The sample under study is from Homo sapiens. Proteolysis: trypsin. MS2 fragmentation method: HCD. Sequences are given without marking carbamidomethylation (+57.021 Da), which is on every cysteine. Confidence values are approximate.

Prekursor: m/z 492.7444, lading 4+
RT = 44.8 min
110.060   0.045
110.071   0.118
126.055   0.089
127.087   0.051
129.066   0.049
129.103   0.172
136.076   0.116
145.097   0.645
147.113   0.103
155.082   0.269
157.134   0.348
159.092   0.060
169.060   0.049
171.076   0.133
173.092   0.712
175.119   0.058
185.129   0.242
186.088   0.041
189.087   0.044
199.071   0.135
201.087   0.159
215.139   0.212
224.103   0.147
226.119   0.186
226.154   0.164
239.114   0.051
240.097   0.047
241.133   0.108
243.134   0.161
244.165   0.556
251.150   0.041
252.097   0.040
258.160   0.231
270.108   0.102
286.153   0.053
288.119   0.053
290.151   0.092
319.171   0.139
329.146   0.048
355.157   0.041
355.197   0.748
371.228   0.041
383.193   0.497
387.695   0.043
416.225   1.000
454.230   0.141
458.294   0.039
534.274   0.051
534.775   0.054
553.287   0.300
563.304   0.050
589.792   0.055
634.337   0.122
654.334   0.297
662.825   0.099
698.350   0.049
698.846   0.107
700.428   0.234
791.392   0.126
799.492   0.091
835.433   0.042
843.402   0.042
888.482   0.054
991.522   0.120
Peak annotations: 110.071: imm H, 136.076: imm Y, 175.119: y1, 189.087: a2, 199.071: b2-18, 270.108: b3-18, 288.119: b3, 319.171: y3, 329.146: int(AQ(deam)Q), 383.193: b4-18, 416.225: y4, 454.230: b5-18, 534.274: y9^2, 534.775: y9^2 13C, 553.287: y5, 589.792: y10-17^2, 654.334: y6, 662.825: y11^2, 698.350: y12^2, 791.392: y7
Sequence: ESALATAQ(deam)QYLHTHPSGR, probability 0.55 or ESALATAQQ(deam)YLHTHPSGR, probability 0.45
Same sequence; the site is what is uncertain.
From protein: Advillin (AVIL, O75366)
Measured neutral mass: 1966.948 Da